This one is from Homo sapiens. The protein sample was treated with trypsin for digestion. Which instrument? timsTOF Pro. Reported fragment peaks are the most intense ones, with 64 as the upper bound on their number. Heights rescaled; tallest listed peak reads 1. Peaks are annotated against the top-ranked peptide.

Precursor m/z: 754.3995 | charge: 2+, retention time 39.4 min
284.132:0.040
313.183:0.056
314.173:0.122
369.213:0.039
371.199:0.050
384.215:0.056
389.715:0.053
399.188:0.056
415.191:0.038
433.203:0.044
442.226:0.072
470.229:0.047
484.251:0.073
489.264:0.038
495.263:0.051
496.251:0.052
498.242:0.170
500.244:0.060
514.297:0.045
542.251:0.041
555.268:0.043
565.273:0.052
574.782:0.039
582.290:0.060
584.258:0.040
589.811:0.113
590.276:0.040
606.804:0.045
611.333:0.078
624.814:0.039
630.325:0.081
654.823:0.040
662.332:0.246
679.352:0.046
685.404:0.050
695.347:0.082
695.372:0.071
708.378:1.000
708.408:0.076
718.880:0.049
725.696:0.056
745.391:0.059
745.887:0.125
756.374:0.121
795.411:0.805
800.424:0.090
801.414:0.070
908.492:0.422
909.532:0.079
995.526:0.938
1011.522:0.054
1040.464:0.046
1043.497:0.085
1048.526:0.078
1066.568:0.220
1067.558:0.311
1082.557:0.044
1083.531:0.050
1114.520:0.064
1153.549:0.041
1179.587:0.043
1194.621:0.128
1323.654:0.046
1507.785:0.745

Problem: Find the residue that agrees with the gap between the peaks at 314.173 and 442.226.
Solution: Delta = 128.053; match: glutamine (Q) (residue mass 128.059).

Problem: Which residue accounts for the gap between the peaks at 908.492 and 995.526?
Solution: A gap of 87.034 fits serine (S), residue mass 87.032.

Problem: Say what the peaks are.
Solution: b3 314.173, b4 442.226, y9-H2O^2+ 489.264, b5-H2O 495.263, y4 498.242, b6-H2O 582.290, y5 611.333, y12^2+ 662.332, b7-H2O 695.372, y6 708.378, y13^2+ 718.880, precursor-H2O^2+ 745.391, precursor-NH3^2+ 745.887, y7 795.411, b8 800.424, y8 908.492, y9 995.526, y10 1066.568, b11 1067.558, b12-NH3 1179.587, y11 1194.621, y12 1323.654, precursor 1507.785

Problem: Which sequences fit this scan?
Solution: ALEQASLSPLGEHR
Estimated probability: 0.99
Other contenders: none in contention